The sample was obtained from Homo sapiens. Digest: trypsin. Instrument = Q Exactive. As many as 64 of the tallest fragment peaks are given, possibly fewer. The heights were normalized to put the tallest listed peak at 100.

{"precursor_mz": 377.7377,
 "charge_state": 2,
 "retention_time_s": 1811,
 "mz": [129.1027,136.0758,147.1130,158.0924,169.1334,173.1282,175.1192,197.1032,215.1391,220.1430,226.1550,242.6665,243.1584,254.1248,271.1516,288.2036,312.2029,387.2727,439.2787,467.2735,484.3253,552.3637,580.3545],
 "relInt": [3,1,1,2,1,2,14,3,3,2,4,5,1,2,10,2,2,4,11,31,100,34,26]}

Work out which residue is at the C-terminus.
The residue is arginine (R).

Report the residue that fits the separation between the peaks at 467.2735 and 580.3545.
It works out to 113.0810, which fits leucine or isoleucine (L/I) (residue mass 113.0841).

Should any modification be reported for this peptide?
No modification to report.

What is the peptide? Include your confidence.
- GGRPVLR - high, 95%

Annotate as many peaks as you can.
- 158.09: y1-NH3
- 175.12: y1
- 242.67: y4²⁺
- 243.16: a3
- 254.12: b3-NH3
- 271.15: b3
- 288.20: y2
- 312.20: y5-NH3²⁺
- 387.27: y3
- 439.28: a5
- 467.27: b5
- 484.33: y4
- 552.36: a6
- 580.35: b6